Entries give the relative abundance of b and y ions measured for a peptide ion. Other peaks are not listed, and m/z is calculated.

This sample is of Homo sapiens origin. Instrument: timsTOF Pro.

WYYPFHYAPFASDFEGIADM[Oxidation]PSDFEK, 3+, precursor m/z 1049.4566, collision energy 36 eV
423.224 90 y3
513.213 58 b3
538.251 36 y4
613.274 35 y11^2
677.795 63 y12^2
686.811 31 b10^2
722.330 93 b11^2
722.336 43 y6
823.359 6 b13^2
852.359 60 y15^2
869.371 53 y7
896.893 43 b14^2
961.412 53 y17^2
961.415 25 b15^2
984.398 58 y8
989.925 42 b16^2
1009.938 61 y18^2
1045.457 70 y19^2
1046.467 53 b17^2
1055.435 100 y9
1057.457 85 b7
1081.986 59 b18^2
1128.494 30 b8
1139.500 43 b19^2
1213.017 6 b20^2
1225.541 35 y11
1225.547 19 b9
1317.578 51 y23^2
1354.583 63 y12
1443.652 62 b11
1645.711 16 b13

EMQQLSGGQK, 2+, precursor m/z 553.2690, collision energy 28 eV
261.090 77 b2
389.214 71 y4
476.246 100 y5
589.330 59 y6
717.389 73 y7
831.367 76 b8
845.448 63 y8

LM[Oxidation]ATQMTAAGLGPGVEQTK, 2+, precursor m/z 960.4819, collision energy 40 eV
261.127 42 b2
376.219 31 y3
433.212 31 b4
505.262 70 y4
561.270 54 b5
692.311 32 b6
758.404 100 y7
793.358 29 b7
815.426 37 y8
864.395 44 b8
935.432 37 b9
985.531 44 y10
992.454 90 b10
1056.568 65 y11
1105.538 41 b11
1228.653 41 y13
1487.752 31 y15

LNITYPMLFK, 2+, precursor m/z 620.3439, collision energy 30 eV
407.265 36 y3
442.266 100 b4
635.359 46 y5
702.382 33 b6
798.422 59 y6
899.470 65 y7
1012.554 53 y8

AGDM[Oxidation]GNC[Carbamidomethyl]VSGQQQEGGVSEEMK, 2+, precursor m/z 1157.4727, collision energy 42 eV
623.271 70 y5
779.360 22 y7
821.292 100 b8
836.382 15 y8
1093.404 39 b11
1093.483 38 y10

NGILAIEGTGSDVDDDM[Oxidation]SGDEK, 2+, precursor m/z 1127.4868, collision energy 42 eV
535.236 65 y5
582.361 71 b6
869.473 63 b9
926.494 77 b10
1027.352 82 y9
1128.553 100 b12

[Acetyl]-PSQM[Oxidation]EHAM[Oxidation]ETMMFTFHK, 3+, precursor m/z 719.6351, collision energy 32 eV
405.702 8 y6^2
431.240 91 y3
493.689 100 b8^2
521.746 85 y8^2
532.288 19 y4
558.210 71 b9^2
608.734 65 b10^2
679.356 20 y5
739.775 46 b12^2
763.833 86 y12^2
810.397 35 y6
813.309 39 b13^2
941.437 56 y7
1042.485 57 y8
1171.527 48 y9
1216.461 72 b10

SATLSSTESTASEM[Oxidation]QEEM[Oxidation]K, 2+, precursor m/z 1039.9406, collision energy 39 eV
373.208 72 b4
460.240 100 b5
552.233 7 y4
648.320 63 b7
680.292 36 y5
864.395 61 b9
956.370 61 y7
965.442 42 b10
1036.479 37 b11
1302.519 24 y11
1431.561 19 y12